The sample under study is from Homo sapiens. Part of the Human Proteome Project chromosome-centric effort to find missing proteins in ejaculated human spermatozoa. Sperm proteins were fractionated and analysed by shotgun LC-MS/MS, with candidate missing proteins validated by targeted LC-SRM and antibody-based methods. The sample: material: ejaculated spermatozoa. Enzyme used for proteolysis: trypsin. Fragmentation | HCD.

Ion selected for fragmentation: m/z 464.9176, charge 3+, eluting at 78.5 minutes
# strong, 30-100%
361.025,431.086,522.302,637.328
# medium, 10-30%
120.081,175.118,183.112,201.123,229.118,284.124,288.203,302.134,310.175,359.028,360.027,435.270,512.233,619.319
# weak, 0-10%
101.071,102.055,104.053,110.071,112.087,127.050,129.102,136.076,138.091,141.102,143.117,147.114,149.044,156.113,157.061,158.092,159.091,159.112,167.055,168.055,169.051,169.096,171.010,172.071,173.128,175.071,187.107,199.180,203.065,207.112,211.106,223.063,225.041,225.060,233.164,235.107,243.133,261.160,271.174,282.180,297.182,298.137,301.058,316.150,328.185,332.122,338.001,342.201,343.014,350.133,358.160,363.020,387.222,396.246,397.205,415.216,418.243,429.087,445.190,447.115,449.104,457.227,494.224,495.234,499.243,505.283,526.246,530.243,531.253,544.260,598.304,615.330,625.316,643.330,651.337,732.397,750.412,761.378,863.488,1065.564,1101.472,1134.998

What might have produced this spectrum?
EVVSDLIDSFLR (firm, 99%)

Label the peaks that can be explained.
| m/z | ion |
|---|---|
| 637.328 | y5 |
| 522.302 | y4 |
| 175.118 | y1 |
| 229.118 | b2 |
| 310.175 | b3-H2O |
| 201.123 | a2 |
| 120.081 | imm(F) |
| 302.134 | int VSD |
| 435.270 | y3 |
| 512.233 | b5-H2O |
| 284.124 | int VSD-H2O |
| 288.203 | y2 |
| 619.319 | y5-H2O |
| 530.243 | b5 |
| 750.412 | y6 |
| 316.150 | int SDL |
| 271.174 | y2-NH3 |
| 332.122 | int DSF-H2O |
| 203.065 | int SD |
| 328.185 | b3 |
| 350.133 | int DSF |
| 175.071 | int SD-CO |
| 342.201 | int DLI |
| 415.216 | b4 |
| 643.330 | b6 |
| 211.106 | b2-H2O |
| 418.243 | y3-NH3 |
| 187.107 | int VS |
| 397.205 | b4-H2O |
| 207.112 | int SF-CO |
| 732.397 | y6-H2O |
| 625.316 | b6-H2O |
| 158.092 | y1-NH3 |
| 457.227 | int DLID |
| 615.330 | a6 |
| 102.055 | a1 |
| 387.222 | a4 |
| 863.488 | y7 |
| 159.112 | int VS-CO |
| 1065.564 | y9 |
| 261.160 | int FL |
| 298.137 | int SDL-H2O |
| 235.107 | int SF |
| 233.164 | int FL-CO |
| 112.087 | imm(R-NH3) |
| 169.096 | int VS-H2O |